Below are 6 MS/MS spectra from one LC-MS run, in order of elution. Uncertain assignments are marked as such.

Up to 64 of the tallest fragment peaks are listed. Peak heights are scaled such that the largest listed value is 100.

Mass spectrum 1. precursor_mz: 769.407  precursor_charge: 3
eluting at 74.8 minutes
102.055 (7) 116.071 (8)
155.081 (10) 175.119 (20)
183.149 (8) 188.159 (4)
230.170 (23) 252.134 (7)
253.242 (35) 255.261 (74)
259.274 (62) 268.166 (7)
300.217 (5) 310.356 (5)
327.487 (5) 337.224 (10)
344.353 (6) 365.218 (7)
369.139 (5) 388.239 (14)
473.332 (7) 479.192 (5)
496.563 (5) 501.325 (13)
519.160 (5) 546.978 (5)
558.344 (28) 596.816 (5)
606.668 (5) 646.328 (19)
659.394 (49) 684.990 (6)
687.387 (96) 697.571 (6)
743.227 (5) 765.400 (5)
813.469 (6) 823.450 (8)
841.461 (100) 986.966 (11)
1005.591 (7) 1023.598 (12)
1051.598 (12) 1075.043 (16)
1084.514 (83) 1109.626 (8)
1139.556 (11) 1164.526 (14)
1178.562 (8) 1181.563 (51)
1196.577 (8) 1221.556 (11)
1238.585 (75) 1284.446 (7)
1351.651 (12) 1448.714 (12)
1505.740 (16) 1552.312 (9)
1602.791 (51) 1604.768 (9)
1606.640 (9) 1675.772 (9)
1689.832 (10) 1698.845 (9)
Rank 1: (+229.16)-GTLGEPGPLGPP(+15.99)GERGQTGQR
Estimated probability: 0.40
Measured neutral mass: 2305.199 Da
Annotated peaks: b7 at 841.461, b5 at 687.387, y10-NH3 at 1084.514, y12-NH3 at 1238.585, y16-NH3 at 1602.791, y11-NH3 at 1181.563, a5 at 659.394, b4 at 558.344, tag ion at 230.170, y1 at 175.119, y6 at 646.328, y15-NH3 at 1505.740, b2 at 388.239, b3 at 501.325, b9 at 1051.598, y14-NH3 at 1448.714, a9 at 1023.598, internal-PG at 155.081, b7-H2O at 823.450, a3 at 473.332, internal-PGPL at 365.218, immonium E at 102.055, internal-PGP at 252.134, internal-GPL at 268.166, a7 at 813.469

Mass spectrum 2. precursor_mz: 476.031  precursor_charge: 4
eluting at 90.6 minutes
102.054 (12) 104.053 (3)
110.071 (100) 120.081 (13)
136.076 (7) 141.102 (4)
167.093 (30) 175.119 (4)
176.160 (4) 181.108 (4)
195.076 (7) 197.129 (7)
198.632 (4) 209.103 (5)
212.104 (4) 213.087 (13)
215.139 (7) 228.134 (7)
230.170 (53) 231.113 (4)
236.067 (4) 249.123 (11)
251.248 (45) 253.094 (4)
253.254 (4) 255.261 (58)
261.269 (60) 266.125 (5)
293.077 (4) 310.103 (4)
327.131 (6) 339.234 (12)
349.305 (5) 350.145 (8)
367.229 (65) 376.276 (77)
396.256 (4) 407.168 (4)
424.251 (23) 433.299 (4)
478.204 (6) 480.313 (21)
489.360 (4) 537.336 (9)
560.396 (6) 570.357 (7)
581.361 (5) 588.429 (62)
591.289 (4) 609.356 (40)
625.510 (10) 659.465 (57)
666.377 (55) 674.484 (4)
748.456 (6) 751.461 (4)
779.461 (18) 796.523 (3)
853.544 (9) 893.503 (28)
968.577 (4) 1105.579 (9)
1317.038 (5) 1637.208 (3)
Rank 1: (+229.16)-H(+57.02)LEINPDHAIVK(+229.16)
Estimated probability: 0.55
Not ruled out: (+229.16)-HLE(+57.02)INPDHAIVK(+229.16), probability 0.20
These differ only in where the modification sits.
Measured neutral mass: 1900.095 Da
Annotated peaks for the first candidate: immonium H at 110.071, y1 at 376.276, y3 at 588.429, y4 at 659.465, b3 at 666.377, tag ion at 230.170, b5 at 893.503, b1 at 424.251, b4 at 779.461, internal-PD at 213.087, immonium E at 102.054, b7 at 1105.579, b2 at 537.336, internal-PDH at 350.145, internal-IN at 228.134, internal-NPD at 327.131, internal-HA at 209.103, a4 at 751.461, internal-HA-CO at 181.108, internal-NP at 212.104, internal-DH at 253.094, a1 at 396.256, y5 at 796.523

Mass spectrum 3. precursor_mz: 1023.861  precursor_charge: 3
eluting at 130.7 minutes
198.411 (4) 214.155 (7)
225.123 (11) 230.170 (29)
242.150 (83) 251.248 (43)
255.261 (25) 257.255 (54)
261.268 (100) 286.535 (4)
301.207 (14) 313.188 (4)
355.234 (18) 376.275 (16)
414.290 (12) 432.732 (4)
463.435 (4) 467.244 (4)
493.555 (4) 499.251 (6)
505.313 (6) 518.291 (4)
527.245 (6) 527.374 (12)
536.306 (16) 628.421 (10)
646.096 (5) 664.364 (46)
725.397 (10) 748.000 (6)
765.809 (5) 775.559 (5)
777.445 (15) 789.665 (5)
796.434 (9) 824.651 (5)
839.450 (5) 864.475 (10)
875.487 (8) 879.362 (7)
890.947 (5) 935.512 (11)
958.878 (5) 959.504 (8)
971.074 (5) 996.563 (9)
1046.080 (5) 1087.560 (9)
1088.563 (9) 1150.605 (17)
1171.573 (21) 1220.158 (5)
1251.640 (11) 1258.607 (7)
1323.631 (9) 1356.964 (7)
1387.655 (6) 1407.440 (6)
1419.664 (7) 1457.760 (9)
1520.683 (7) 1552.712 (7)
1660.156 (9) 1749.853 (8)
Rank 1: IQIAPDSGGLPDRPC(+57.02)QLTGSAASIGAC(+57.02)K(+229.16)
Estimated probability: 0.90
Matched intensity: 37%
Measured neutral mass: 3068.561 Da
Annotated peaks: b2 at 242.150, y4 at 664.364, tag ion at 230.170, b3 at 355.234, y10 at 1150.605, y1 at 376.275, y2 at 536.306, y5 at 777.445, y7 at 935.512, y11 at 1251.640, b2-NH3 at 225.123, y6 at 864.475, a2 at 214.155, b5-H2O at 505.313, internal-PDSGGL at 527.245, internal-QIA at 313.188, y2-H2O at 518.291

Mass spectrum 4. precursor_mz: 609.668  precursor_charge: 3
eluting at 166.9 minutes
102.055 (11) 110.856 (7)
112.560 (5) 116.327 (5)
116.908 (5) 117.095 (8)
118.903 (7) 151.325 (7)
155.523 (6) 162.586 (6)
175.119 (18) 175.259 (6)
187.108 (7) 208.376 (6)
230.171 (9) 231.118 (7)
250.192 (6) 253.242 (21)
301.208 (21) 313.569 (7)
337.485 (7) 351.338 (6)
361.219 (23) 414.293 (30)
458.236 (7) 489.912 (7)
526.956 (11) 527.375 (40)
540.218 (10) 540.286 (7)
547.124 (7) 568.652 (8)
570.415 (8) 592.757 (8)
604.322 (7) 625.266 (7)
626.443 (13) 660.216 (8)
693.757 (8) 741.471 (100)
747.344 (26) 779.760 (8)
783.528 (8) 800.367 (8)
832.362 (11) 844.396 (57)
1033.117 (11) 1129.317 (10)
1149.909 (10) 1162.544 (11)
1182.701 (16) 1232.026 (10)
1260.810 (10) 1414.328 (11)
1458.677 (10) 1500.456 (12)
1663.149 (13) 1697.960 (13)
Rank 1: (+229.16)-AILVDLEPGTMD(-18.01)SVR
Estimated probability: 0.50
Not ruled out: (+229.16)-AILVDLEPGT(-18.01)MDSVR, probability 0.35
These differ only in where the modification sits.
Measured neutral mass: 1825.982 Da
Annotated peaks for the first candidate: b5 at 741.471, y8 at 844.396, b3 at 527.375, b2 at 414.293, y7 at 747.344, y3 at 361.219, b1 at 301.208, y1 at 175.119, b4 at 626.443, immonium E at 102.055, tag ion at 230.171, y4 at 458.236, internal-SV at 187.108

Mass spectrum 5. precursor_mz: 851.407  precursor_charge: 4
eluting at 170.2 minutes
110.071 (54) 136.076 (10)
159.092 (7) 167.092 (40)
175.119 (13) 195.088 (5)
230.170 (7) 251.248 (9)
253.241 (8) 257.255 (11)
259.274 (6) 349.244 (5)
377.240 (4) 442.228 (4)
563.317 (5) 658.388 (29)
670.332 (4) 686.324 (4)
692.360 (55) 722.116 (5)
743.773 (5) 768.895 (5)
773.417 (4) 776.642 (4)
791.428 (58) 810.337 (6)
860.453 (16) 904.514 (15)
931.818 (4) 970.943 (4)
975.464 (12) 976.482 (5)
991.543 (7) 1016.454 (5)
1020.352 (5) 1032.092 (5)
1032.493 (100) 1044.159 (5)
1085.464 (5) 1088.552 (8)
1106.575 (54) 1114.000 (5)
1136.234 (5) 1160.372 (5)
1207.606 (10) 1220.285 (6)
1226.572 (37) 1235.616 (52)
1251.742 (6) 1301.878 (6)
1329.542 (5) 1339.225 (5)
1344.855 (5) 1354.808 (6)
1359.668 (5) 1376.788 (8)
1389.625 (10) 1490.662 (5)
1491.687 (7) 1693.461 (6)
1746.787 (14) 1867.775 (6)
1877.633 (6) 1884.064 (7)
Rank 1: (+229.16)-FWEVISDEHGIDPTGTYH(+57.02)GDSDLQLER
Estimated probability: 0.75
Measured neutral mass: 3401.599 Da
Annotated peaks: y9 at 1032.493, b4 at 791.428, b3 at 692.360, immonium H at 110.071, b7 at 1106.575, b8 at 1235.616, internal-HG-CO at 167.092, y10 at 1226.572, y5 at 658.388, y7 at 860.453, b5 at 904.514, y1 at 175.119, y8 at 975.464, y11 at 1389.625, immonium Y at 136.076, b7-H2O at 1088.552, b6 at 991.543, tag ion at 230.170, immonium W at 159.092, b2 at 563.317, a1 at 349.244, internal-HG at 195.088, y6 at 773.417, b1 at 377.240, y11-H2O²⁺ at 686.324

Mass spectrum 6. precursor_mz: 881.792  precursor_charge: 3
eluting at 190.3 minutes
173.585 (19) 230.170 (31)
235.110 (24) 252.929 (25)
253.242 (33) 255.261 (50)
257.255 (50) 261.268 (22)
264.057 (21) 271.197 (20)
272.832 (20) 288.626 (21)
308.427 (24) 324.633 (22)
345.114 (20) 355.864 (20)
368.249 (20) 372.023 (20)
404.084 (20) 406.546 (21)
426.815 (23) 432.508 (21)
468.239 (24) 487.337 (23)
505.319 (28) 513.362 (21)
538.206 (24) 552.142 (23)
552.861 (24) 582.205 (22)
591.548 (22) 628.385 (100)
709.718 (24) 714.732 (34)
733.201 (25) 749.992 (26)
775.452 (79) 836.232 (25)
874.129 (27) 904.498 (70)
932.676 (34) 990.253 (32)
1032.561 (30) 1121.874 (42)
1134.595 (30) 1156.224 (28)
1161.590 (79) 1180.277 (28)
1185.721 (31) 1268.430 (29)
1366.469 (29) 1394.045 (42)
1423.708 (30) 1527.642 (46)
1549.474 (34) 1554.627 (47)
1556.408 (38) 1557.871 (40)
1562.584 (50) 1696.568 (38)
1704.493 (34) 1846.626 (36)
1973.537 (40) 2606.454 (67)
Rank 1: (+229.16)-VALDFEQEMQTAATSSSLEK(+229.16)
Estimated probability: 0.85
Matched intensity: 21%
Measured neutral mass: 2642.354 Da
Cleavage: one end was not made by the enzyme
Annotated peaks: b4 at 628.385, b8 at 1161.590, b5 at 775.452, b6 at 904.498, tag ion at 230.170, b7 at 1032.561, y2 at 505.319, b3 at 513.362

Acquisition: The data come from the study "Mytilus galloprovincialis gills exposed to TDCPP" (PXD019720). Source organism: Mytilus galloprovincialis. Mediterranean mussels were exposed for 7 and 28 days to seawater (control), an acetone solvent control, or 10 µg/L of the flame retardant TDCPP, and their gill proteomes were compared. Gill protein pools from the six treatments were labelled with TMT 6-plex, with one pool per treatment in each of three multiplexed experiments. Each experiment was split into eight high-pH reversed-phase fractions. Conditions of this sample: run type: fraction series; material: gills; mixed conditions: control, solvent control (acetone) and TDCPP 10 µg/L at 7 and 28 days; extract: high pH reversed-phase peptide fraction; fraction: fraction 4. The protein sample was treated with trypsin for digestion. Analysis was carried out on LTQ Orbitrap Elite.